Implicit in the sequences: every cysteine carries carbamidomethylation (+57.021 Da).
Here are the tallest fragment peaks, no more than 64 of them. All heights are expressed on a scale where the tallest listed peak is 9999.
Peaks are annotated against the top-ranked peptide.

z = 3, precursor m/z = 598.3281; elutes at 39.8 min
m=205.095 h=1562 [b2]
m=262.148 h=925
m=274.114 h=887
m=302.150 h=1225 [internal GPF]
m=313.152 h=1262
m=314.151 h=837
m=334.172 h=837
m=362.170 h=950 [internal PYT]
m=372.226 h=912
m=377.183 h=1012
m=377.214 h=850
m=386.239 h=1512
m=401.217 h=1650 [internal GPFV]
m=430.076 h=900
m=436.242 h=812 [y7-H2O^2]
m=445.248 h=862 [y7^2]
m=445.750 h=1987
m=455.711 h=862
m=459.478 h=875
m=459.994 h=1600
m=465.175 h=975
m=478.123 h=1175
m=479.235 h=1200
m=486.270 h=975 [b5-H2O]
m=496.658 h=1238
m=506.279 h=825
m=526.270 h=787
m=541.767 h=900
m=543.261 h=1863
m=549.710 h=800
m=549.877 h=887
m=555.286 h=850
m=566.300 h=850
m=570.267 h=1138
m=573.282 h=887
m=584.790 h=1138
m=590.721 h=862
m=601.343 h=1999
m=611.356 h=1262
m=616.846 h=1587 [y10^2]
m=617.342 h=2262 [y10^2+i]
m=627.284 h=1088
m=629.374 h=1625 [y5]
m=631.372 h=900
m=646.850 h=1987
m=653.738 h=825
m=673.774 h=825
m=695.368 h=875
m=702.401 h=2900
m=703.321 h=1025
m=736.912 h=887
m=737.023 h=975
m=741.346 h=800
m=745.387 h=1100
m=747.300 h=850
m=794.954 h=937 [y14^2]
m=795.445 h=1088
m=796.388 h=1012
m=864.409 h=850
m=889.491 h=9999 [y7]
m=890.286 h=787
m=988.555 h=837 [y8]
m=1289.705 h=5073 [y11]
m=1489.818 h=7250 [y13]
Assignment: GFVSLGPFVPYTKPQR (90%)
Cleavages seen: 7 of 15; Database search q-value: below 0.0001; Organism: Caulobacter vibrioides

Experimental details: The sample was obtained from Caulobacter vibrioides NA1000. Sample conditions: strain: NA1000; material: whole cells. The protease used was trypsin. The peptides were measured on timsTOF Pro.